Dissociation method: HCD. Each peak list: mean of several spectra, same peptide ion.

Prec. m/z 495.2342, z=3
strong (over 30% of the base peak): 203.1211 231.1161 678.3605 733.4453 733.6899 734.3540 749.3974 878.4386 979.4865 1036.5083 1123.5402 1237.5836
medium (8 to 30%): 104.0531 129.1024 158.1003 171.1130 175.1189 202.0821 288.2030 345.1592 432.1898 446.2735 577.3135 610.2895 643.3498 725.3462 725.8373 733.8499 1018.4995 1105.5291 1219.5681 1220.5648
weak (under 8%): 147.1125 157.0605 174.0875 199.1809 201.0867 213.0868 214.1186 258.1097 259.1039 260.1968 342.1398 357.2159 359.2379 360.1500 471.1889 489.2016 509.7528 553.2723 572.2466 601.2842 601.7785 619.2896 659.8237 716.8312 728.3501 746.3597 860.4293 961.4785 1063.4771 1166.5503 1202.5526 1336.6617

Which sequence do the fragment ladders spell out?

Given a precursor m/z of 495.2342 and a charge of 3+, the neutral mass equals 1482.681 Da.

The y series is read from the C-terminus and starts from water plus a proton (19.018):
y1 175.1189: +156.1011 = R
y2 288.2030: +113.0841 = L/I
y3 359.2379: +71.0349 = A
y4 446.2735: +87.0356 = S
y5 577.3135: +131.0400 = M
y6 678.3605: +101.0470 = T
y7 749.3974: +71.0369 = A
y8 878.4386: +129.0412 = E
y9 979.4865: +101.0479 = T
y10 1036.5083: +57.0218 = G
y11 1123.5402: +87.0319 = S
y12 1237.5836: +114.0434 = N
y13 1336.6617: +99.0781 = V
The gap from the last y ion to the whole peptide (MH+) is 147.03, which corresponds to M(+15.99)

Sequence matched: M[Oxidation]VNSGTEATMSAIR (theoretical mass 1482.681 Da). Caveat: nothing in these steps tells L from I.

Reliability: confident
What each peak is:
mz,ion
1237.5836,y12
1036.5083,y10
1123.5402,y11
749.3974,y7
878.4386,y8
979.4865,y9
678.3605,y6
175.1189,y1
104.0531,imm M
610.2895,y12-H2O++
577.3135,y5
202.0821,int(NS)
446.2735,y4
1220.5648,y12-NH3
288.2030,y2
1219.5681,y12-H2O
1018.4995,y10-H2O
1105.5291,y11-H2O
174.0875,int(NS-CO)
201.0867,int(EA)
214.1186,int(VN)
619.2896,y12++
359.2379,y3
860.4293,y8-H2O
553.2723,y11-H2O++
360.1500,int(NSGT)
259.1039,int(NSG)
1336.6617,y13
659.8237,y13-H2O++
509.7528,y10-H2O++
961.4785,y9-H2O